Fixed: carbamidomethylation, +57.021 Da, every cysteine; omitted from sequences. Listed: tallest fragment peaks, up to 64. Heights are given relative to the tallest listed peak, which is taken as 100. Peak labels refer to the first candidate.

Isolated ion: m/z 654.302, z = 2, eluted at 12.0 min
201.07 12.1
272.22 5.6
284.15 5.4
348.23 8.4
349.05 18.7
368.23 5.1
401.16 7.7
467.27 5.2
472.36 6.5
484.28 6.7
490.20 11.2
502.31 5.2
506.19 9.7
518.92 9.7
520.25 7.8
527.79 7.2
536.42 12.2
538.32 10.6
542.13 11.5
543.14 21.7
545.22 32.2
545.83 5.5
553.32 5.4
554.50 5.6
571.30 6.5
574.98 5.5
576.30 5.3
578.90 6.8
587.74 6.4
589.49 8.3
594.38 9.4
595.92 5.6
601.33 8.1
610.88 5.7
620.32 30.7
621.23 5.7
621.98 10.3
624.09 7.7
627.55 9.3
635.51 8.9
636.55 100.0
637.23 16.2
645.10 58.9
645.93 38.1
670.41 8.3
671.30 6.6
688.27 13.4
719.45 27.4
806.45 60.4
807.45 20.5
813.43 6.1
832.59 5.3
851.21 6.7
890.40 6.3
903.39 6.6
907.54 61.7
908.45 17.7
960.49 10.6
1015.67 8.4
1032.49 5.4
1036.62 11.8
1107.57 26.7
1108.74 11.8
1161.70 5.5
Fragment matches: y(8)+ (907.54) | y(7)+ (806.45) | p-H2O++ (645.10) | y(5)+ (620.32) | y(6)+ (719.45) | y(10)+ (1107.57) | y(7)+ isotope (807.45) | y(8)+ isotope (908.45) | b(7)+ (688.27) | b(2)+ (201.07) | y(9)+ (1036.62) | y(10)+ isotope (1108.74) | y(9)++ (518.92) | y(4)+ (506.19) | b(7)-H2O+ (670.41) | b(4)+ (401.16) | b(5)-H2O+ (484.28) | b(9)+ (903.39) | b(6)-H2O+ (571.30) | y(8)-NH3+ (890.40) | y(5)+ isotope (621.23) | y(10)++ (554.50) | b(3)+ (272.22) | b(10)+ (1032.49) | b(5)+ (502.31)
Hits:
#1 AEAETSVNTEEK, 0.99
Mods: none; Formula: C52H86N14O25; Calculated monoisotopic mass: 1306.5889 Da; Explained intensity: 48%; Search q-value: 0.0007; Source protein: Cell wall-binding protein YocH (yocH, O34669); Position in protein: 169-180; Measured neutral mass: 1306.589 Da

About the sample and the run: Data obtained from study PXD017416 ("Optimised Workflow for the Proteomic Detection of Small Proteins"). Source species: Bacillus subtilis subsp. subtilis str. 168. Recorded for this sample: strain: 168 trp+; material: cells (intracellular proteins); extract: Lys-C digest; method: LTQ Orbitrap Elite, CID. Precursor fragmentation: CID. Fragment m/z values are accurate only to about 0.5.